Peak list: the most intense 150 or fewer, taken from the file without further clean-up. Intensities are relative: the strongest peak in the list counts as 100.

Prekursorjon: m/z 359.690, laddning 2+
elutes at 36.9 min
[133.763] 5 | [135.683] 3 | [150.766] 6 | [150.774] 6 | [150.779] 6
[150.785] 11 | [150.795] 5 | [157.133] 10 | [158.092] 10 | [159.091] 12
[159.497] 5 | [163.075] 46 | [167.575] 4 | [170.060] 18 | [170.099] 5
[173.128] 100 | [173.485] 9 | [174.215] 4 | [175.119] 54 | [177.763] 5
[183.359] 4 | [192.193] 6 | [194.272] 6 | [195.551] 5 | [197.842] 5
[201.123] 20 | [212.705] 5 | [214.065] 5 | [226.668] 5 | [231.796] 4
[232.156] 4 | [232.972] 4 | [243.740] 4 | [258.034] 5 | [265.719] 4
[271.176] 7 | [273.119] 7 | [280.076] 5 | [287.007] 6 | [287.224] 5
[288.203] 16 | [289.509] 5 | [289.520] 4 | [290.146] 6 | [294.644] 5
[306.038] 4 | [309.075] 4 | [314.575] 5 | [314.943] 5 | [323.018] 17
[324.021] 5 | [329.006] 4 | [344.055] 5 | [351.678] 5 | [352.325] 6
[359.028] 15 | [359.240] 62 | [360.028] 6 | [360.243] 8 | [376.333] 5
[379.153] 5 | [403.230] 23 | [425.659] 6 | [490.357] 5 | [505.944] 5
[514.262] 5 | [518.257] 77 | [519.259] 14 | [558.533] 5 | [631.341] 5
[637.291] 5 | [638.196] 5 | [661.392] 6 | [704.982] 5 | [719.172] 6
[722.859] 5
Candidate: SLADANK
Reliability: favoured
Precursor neutral mass: 717.365 Da
What each peak is: [(518.257, "y5"), (631.341, "y6"), (201.123, "b2"), (173.128, "a2"), (519.259, "y5 M+1")]

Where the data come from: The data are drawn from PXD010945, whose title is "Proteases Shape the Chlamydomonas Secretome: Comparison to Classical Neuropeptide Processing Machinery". The sample was prepared from Chlamydomonas reinhardtii. Sample details: material: soluble secretome of mating gametes; extract: SDS-PAGE gel slice, tryptic digest. Protein cleavage by trypsin. Measured on Orbitrap Fusion.